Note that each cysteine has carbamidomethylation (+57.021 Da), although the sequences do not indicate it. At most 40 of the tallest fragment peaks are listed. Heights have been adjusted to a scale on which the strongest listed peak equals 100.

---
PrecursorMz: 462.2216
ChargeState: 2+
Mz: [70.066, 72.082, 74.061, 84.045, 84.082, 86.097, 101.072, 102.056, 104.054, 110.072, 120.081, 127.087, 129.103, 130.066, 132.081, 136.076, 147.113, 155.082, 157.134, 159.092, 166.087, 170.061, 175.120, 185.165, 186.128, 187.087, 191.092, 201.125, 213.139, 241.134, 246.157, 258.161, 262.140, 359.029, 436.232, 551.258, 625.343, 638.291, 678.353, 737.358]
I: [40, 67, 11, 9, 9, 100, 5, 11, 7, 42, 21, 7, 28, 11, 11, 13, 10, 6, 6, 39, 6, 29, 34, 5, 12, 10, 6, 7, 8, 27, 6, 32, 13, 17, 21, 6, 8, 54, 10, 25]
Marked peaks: y_1 +R at 175.12; y_3 +NF at 436.23; y_4 +D at 551.26; y_5 +S at 638.29; y_6 +V at 737.36; a_2 at 258.16; immonium V at 72.08; immonium F at 120.08; immonium W at 159.09
Best match: WVSDNFR [high]
Modifications: none
Theoretical neutral mass: 922.4297 Da
Backbone bonds with an ion: 5 of 6
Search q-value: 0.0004
Source protein: Ribonuclease J (rnj, A0ABY3YXA4)
Residues: 543-549
Order not shown by the fragments: N5-F6

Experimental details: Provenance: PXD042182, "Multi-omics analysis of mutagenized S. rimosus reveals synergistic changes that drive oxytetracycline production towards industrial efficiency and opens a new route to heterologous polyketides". Organism(s): Streptomyces rimosus subsp. rimosus. The sample: material: cells. Digestion of the proteins employed trypsin. Data were collected on Q Exactive HF. Note that fragments of known charge are reported as if singly charged.